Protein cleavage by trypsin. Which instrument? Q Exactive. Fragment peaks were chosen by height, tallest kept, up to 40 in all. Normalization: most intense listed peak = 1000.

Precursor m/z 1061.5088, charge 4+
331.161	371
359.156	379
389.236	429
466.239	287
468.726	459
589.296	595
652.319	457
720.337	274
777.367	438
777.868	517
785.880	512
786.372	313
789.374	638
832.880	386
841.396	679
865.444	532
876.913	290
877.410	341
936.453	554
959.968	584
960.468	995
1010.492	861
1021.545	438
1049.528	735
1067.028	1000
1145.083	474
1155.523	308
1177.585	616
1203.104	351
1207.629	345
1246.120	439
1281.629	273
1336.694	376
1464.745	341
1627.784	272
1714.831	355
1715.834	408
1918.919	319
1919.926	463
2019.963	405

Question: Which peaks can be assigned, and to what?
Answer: 389.236 [y3], 865.444 [y7], 1021.545 [y8], 1207.629 [y10], 1464.745 [y12], 1627.784 [y13], 1714.831 [y14], 1918.919 [y16], 959.968 [y16²⁺], 2019.963 [y17], 1010.492 [y17²⁺], 1067.028 [y18²⁺], 1145.083 [y20²⁺], 1246.120 [y22²⁺], 1281.629 [y23²⁺], 466.239 [b4], 652.319 [b5], 789.374 [b6], 936.453 [b7], 468.726 [b7²⁺], 1049.528 [b8], 1177.585 [b9], 589.296 [b9²⁺], 720.337 [b11²⁺], 777.367 [b12²⁺], 841.396 [b13²⁺], 876.913 [b14²⁺], 832.880 [b13-NH3²⁺], 359.156 [int SDGV], 777.868 [b12²⁺+i], 877.410 [b14²⁺+i], 960.468 [y16²⁺+i], 1715.834 [y14+i], 1919.926 [y16+i]

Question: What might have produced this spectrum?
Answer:
* INTHWHFLQFDNQASDGVITGFSYEQSVRPFTMLEK, probability 99%

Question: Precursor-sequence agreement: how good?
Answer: The calculated m/z is 1061.5140, so the error is -4.9 ppm.

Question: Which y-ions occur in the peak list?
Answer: y3, y7, y8, y10, y12, y13, y14, y16, y17, y18, y20, y22 and y23.